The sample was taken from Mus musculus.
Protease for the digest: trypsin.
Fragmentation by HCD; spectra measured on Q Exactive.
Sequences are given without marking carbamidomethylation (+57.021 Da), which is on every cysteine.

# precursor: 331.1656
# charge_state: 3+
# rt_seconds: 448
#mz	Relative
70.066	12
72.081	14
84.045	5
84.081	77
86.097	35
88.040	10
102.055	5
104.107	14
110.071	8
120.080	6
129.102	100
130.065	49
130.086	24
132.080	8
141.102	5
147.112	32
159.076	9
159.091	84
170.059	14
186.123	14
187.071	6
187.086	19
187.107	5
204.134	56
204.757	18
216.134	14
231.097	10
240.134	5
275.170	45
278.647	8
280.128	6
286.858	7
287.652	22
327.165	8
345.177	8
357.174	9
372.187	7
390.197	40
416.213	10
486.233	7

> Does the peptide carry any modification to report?
No.

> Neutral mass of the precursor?
M = (m/z − 1.00728) × 3 = 990.475 Da.

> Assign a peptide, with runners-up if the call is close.
SKEAWDAGK [confident]

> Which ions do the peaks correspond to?
84.045 -> immonium E-H2O | 84.081 -> immonium K-NH3 | 88.040 -> immonium D | 102.055 -> immonium E | 129.102 -> y1-H2O | 130.086 -> y1-NH3 | 147.112 -> y1 | 159.076 -> internal-DA-CO | 159.091 -> immonium W | 186.123 -> y2-H2O | 187.071 -> internal-DA | 187.107 -> y2-NH3 | 204.134 -> y2 | 216.134 -> b2 | 275.170 -> y3 | 280.128 -> y5-NH3²⁺ | 327.165 -> b3-H2O | 345.177 -> b3 | 372.187 -> y4-H2O | 390.197 -> y4 | 416.213 -> b4

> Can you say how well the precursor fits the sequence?
Taking 331.1663 as the calculated m/z, the error equals -2.1 ppm.

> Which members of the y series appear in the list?
y1, y2, y3 and y4.

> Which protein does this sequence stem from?
Acetyl-CoA acetyltransferase, mitochondrial (Acat1, Q8QZT1), residues 219 to 227.

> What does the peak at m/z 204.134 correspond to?
That peak, m/z 204.134, is y2: the last 2 residues (GK), charge 1+.